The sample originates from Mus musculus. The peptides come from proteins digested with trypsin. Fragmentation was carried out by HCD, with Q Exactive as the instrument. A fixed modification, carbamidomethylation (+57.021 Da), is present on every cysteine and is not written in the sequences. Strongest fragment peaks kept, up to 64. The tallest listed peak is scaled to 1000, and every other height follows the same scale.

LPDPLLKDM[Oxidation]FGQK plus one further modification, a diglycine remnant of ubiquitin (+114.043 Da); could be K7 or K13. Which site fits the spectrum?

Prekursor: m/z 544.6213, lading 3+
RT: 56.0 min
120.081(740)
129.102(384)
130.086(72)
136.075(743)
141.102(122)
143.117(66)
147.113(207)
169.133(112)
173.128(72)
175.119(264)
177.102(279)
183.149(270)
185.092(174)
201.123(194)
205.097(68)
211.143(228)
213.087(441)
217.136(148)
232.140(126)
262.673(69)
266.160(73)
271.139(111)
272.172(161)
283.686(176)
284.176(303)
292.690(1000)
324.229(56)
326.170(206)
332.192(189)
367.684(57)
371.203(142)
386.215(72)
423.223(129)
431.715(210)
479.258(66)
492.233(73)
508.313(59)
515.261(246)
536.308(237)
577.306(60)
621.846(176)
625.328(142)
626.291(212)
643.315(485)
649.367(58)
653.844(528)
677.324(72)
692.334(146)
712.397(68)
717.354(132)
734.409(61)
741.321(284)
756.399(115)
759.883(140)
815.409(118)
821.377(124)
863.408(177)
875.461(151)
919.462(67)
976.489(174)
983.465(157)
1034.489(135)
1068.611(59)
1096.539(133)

The modification is placed on K7, which gives LPDPLLK[GG]DM[Oxidation]FGQK. There is a fit between y1+ at 147.113, y5+ at 626.291 and y6+ at 741.321 and K7, and none between y1+ at 147.113, y5+ at 626.291 and y6+ at 741.321 and K13.

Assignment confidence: very strong
Annotation: imm(F) at 120.081 | y10++ at 653.844 | y1-H2O+ at 129.102 | y6+ at 741.321 | a2+ at 183.149 | b5+ at 536.308 | b2+ at 211.143 | y5+ at 626.291 | y1+ at 147.113 | b3+ at 326.170 | y3+ at 332.192 | y10-CH4SO++ at 621.846 | y7+ at 983.465 | y12++ at 759.883 | y8+ at 1096.539 | b4+ at 423.223 | y7++ at 492.233 | y1-NH3+ at 130.086 | y6-CH4SO+ at 677.324 | y7-CH4SO+ at 919.462 | y4+ at 479.258 | b9++ at 577.306 | a5+ at 508.313 | int(PLL) at 324.229